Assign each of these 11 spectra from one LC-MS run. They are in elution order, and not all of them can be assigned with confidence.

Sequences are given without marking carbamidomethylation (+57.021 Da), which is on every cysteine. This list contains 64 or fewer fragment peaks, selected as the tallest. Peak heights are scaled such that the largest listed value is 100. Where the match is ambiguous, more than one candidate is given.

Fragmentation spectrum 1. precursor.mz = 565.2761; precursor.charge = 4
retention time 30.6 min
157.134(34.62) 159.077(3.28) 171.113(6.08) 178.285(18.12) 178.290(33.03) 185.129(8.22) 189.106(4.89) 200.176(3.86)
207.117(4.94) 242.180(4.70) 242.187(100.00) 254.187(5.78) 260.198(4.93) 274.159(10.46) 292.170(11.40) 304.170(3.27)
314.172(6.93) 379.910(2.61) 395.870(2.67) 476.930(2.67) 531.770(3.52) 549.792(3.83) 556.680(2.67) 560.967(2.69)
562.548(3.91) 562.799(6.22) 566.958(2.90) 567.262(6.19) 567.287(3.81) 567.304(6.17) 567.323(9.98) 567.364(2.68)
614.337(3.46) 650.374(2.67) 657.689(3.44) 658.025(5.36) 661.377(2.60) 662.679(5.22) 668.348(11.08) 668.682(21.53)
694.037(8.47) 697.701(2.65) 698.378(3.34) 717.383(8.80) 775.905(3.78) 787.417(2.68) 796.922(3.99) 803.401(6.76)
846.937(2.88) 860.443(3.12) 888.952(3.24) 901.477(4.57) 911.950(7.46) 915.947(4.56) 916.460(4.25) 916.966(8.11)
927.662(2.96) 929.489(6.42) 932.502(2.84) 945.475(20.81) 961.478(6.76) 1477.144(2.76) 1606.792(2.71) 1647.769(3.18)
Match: no confident match

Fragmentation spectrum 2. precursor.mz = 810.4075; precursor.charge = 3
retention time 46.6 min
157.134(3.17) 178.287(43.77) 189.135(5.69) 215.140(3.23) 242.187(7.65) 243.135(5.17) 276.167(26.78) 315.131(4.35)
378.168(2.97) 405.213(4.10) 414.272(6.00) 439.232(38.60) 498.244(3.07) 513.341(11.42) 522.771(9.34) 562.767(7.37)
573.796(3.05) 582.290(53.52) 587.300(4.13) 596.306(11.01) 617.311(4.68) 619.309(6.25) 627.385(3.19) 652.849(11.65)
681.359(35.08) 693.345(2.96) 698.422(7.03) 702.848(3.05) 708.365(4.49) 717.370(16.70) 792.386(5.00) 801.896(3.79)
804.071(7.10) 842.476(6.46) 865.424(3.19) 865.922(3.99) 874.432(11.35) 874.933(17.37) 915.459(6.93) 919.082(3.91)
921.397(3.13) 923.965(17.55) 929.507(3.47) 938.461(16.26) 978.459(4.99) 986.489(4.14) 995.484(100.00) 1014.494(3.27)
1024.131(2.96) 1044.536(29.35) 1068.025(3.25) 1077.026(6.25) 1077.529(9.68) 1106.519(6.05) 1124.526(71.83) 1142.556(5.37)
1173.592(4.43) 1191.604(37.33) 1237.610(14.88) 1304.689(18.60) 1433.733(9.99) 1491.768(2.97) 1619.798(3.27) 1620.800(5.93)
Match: unassigned

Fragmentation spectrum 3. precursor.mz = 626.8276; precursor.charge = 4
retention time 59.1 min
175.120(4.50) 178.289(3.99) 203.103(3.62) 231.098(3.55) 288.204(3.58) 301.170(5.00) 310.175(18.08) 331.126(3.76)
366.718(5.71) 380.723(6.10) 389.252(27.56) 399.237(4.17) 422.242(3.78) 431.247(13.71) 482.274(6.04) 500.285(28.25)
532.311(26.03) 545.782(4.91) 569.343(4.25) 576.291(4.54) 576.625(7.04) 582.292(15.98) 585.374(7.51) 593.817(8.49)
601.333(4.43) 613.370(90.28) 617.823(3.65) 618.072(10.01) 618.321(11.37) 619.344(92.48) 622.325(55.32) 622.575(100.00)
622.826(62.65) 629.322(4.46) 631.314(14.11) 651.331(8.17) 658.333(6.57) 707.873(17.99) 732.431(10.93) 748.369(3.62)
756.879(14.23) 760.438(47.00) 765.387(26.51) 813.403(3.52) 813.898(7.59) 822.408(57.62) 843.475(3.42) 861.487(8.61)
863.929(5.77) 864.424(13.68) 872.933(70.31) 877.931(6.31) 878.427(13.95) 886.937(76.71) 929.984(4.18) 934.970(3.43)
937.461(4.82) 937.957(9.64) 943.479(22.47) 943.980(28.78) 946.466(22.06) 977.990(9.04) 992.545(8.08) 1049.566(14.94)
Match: no peptide assigned

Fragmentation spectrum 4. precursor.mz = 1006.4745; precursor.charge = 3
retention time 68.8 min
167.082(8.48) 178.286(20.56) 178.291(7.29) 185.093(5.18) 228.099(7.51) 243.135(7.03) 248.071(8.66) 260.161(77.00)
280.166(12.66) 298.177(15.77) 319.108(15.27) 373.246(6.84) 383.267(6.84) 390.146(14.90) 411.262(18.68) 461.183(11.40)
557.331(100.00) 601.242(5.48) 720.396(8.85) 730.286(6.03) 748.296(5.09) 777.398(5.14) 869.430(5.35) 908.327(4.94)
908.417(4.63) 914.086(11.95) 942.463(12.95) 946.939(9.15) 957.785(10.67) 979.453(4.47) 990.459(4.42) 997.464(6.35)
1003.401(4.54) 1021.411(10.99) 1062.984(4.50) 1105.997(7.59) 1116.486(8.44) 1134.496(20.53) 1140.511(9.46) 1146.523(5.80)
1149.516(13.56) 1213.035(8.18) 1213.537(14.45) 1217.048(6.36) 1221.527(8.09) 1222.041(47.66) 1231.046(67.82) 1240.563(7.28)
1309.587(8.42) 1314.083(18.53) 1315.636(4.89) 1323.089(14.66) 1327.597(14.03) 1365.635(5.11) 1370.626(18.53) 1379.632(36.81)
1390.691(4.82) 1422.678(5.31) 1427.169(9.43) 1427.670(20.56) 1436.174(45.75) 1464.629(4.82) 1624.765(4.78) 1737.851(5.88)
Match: unknown

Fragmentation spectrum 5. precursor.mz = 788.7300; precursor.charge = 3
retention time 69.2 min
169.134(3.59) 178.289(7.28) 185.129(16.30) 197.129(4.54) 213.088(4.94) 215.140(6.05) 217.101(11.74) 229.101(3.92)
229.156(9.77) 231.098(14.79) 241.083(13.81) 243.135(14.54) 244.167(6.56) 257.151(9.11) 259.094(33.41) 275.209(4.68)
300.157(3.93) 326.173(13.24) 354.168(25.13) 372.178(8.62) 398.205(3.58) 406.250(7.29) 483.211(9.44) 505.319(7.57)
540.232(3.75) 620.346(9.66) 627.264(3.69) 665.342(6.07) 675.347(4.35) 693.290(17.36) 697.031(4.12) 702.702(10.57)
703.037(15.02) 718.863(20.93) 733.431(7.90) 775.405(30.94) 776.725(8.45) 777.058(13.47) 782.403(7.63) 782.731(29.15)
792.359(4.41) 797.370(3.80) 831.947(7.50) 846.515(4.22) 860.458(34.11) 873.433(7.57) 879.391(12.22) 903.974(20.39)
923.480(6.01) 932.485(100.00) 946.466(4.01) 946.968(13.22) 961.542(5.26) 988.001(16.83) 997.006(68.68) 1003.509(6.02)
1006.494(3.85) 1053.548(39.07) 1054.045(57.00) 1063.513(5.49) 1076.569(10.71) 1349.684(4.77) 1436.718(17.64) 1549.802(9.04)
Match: no confident match

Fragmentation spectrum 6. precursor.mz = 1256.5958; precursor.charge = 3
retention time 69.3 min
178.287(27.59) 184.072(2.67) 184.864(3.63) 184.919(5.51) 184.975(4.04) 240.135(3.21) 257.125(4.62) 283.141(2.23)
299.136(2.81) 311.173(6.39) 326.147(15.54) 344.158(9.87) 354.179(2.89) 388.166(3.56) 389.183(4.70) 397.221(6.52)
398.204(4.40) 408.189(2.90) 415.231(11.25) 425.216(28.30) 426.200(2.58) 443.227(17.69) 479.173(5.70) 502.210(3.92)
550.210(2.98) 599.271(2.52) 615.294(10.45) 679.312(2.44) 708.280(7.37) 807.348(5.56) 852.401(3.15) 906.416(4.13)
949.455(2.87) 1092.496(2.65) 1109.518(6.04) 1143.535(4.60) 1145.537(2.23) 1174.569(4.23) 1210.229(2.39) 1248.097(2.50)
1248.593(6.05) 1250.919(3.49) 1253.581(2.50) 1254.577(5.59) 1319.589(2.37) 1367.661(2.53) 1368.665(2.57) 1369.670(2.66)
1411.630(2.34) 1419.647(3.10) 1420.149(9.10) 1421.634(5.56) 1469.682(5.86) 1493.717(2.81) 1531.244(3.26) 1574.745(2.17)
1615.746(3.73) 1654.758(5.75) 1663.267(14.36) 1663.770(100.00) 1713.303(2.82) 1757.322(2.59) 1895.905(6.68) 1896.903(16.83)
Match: unassigned

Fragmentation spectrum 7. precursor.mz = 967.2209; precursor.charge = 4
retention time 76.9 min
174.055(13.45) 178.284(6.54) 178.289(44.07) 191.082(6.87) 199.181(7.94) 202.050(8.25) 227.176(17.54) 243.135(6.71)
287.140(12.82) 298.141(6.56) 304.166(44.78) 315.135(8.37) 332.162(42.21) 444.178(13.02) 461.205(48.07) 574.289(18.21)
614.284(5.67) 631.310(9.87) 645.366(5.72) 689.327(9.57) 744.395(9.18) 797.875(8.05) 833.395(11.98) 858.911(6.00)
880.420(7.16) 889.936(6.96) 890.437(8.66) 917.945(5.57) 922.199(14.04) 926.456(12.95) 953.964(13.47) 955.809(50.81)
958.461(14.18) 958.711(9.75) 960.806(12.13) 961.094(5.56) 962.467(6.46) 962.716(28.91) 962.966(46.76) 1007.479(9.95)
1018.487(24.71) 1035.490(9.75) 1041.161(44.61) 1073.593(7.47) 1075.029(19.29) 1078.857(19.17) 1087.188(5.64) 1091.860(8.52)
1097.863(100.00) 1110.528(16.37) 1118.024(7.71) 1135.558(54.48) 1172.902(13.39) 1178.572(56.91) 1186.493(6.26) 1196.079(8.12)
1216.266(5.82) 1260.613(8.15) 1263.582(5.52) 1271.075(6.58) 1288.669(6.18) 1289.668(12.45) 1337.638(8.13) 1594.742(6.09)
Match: unidentified

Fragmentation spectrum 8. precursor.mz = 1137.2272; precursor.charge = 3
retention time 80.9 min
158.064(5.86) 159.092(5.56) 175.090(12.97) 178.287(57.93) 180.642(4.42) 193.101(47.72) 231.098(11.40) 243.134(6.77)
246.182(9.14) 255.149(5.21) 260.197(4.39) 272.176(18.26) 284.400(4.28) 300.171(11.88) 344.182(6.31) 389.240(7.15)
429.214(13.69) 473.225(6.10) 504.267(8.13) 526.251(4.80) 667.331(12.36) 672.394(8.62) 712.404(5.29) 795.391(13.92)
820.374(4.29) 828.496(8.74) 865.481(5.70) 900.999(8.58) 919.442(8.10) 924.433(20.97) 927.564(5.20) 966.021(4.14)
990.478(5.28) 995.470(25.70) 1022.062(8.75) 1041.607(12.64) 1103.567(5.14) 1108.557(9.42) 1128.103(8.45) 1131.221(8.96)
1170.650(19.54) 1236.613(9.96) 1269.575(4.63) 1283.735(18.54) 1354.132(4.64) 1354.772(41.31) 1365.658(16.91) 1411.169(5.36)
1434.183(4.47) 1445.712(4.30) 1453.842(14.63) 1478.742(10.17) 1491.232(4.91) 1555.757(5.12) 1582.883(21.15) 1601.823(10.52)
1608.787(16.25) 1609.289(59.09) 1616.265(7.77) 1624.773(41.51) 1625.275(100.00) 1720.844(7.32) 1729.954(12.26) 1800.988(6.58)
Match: no peptide assigned

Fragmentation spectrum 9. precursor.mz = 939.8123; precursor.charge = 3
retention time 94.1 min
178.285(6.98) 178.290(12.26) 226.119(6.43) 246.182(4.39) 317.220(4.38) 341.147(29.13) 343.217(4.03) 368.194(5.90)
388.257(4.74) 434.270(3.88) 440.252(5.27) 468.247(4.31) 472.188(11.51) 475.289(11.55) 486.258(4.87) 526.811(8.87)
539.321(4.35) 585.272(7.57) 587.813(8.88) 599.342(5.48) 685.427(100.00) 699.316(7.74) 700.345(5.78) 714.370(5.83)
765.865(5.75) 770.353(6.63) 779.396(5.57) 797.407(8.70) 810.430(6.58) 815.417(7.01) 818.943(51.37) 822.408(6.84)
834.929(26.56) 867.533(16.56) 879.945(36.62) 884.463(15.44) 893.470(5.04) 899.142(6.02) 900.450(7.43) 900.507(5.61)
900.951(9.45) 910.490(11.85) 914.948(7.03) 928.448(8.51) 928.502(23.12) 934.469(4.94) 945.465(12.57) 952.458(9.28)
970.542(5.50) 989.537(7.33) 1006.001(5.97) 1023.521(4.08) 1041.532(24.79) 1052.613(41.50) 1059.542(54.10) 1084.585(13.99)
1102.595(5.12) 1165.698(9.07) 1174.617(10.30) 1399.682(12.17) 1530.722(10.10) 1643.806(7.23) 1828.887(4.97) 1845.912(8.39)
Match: no reliable match

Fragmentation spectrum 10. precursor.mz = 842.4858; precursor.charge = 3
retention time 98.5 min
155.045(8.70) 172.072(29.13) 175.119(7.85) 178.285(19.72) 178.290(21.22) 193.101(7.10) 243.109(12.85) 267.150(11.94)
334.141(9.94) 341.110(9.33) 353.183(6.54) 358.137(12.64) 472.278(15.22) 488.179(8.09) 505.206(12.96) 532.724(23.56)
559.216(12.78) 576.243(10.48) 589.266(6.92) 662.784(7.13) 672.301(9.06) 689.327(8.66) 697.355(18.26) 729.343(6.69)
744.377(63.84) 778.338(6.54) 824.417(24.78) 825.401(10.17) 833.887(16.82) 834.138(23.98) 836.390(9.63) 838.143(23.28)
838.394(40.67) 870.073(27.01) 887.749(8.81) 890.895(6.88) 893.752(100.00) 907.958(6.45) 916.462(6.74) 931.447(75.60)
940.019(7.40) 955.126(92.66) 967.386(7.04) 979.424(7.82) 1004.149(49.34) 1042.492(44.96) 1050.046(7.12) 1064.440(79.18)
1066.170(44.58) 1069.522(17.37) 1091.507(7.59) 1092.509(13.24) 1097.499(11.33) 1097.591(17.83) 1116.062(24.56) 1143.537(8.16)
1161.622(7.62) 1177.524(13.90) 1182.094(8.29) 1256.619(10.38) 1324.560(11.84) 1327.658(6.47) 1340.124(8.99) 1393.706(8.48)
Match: unidentified

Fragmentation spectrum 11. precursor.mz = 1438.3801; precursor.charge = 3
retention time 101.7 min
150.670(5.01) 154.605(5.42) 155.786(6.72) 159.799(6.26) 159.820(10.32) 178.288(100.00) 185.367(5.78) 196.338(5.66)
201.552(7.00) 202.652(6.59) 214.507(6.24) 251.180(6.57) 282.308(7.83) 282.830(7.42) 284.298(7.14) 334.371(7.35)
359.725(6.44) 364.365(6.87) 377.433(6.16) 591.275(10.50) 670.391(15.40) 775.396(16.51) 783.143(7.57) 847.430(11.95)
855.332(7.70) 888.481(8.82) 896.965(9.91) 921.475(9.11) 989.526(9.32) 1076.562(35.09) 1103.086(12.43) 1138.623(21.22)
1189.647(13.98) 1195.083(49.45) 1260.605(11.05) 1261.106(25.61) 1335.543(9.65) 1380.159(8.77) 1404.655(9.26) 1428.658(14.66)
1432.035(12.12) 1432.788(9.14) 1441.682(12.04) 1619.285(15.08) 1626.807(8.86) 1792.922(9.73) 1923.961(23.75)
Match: unidentified

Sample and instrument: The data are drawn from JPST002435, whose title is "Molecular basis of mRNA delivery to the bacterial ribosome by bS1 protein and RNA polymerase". Organism(s): Escherichia coli. Experimental condition: fraction: peptide SEC fraction 7. Digestion was done with trypsin. Note that the data were acquired on Orbitrap Fusion Lumos with HCD fragmentation.